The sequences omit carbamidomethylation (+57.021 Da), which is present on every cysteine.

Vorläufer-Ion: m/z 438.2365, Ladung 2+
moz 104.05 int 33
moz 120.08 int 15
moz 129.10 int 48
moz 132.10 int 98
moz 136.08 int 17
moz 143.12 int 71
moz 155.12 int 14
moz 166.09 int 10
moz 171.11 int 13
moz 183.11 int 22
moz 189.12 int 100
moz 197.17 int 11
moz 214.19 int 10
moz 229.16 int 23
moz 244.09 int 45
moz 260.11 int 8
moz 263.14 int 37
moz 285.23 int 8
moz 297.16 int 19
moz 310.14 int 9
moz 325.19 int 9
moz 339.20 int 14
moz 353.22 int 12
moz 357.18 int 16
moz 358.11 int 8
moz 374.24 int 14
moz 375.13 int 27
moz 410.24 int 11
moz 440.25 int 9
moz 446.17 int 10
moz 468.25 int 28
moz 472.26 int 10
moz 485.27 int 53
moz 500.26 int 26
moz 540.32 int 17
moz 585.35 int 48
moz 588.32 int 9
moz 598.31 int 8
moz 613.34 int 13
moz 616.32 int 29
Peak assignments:
132.10,y1
189.12,y2
485.27,b4
616.32,b5
171.11,y2-H2O
339.20,b3-H2O
468.25,b4-NH3
598.31,b5-H2O
214.19,a2
588.32,a5
260.11,internal MAG
357.18,internal LDQ
375.13,internal DQM
446.17,internal DQMA
104.05,imm(M)
First choice: KLDQMAGL - confident
Molecular formula: C37H66N10O12S; Calculated mass: 874.4582 Da; Error: +0.2 ppm; Matched intensity: 46%; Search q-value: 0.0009; Specificity: one end was not made by the enzyme

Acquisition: Species: Caenorhabditis elegans. Meiotic nuclei isolated from young adults; anti-HA immunoprecipitation of SYP-4::HA, SDS-PAGE, in-gel trypsin or chymotrypsin digestion; nanoLC C18 (HSS T3) coupled to Orbitrap Fusion Lumos, positive mode, data-dependent MS/MS; Mascot search with phospho (STY). The sample: strain: syp-4::ha(ie29); gfp::cosa-1(meIs8); genotype: HA-tagged SYP-4, GFP-tagged COSA-1; material: meiotic nuclei from germline; time: young adult (48 hours after L1); medium: peptone-enriched nematode growth medium with E. coli OP50; treatment: bait: anti-HA antibody (SYP-4::HA); extract: anti-HA immunoprecipitation, in-gel digestion. Digestion: chymotrypsin.